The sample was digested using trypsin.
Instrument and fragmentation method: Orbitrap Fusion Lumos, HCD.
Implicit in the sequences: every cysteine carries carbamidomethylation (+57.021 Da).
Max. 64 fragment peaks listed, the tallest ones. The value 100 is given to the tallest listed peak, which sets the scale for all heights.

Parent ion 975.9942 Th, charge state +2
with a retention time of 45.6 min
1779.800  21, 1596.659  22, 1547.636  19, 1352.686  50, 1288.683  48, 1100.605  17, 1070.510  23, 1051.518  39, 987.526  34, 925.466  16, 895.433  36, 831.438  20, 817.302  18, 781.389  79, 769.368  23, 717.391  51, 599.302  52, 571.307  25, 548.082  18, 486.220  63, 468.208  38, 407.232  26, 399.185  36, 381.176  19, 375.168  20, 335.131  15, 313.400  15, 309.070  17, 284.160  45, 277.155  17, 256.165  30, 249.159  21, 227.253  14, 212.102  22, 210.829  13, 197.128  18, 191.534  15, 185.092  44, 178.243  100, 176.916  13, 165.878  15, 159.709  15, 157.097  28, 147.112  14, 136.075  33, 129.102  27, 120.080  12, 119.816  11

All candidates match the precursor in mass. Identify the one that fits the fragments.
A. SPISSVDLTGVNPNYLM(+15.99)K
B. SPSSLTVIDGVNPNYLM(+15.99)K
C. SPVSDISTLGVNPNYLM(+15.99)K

C, namely SPVSDISTLGVNPNYLM(+15.99)K. The b and y ions that match come to 7 for A, 6 for B and 10 for C.

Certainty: very strong
Fragment annotation: 781.39 (y6) | 486.22 (b5) | 599.30 (b6) | 717.39 (y6-CH4SO) | 1352.69 (y12) | 1288.68 (y12-CH4SO) | 284.16 (b3) | 185.09 (b2) | 1051.52 (y9) | 468.21 (b5-H2O) | 399.19 (int(PVSD)) | 895.43 (y7) | 987.53 (y9-CH4SO) | 136.08 (imm. Y) | 256.17 (a3) | 157.10 (a2) | 129.10 (y1-H2O) | 407.23 (y3) | 571.31 (a6) | 769.37 (b8-H2O) | 212.10 (int(NP)) | 249.16 (int(YL-CO)) | 375.17 (int(PNY)) | 831.44 (y7-CH4SO) | 197.13 (int(PV)) | 1100.61 (y10-CH4SO) | 277.16 (int(YL)) | 147.11 (y1)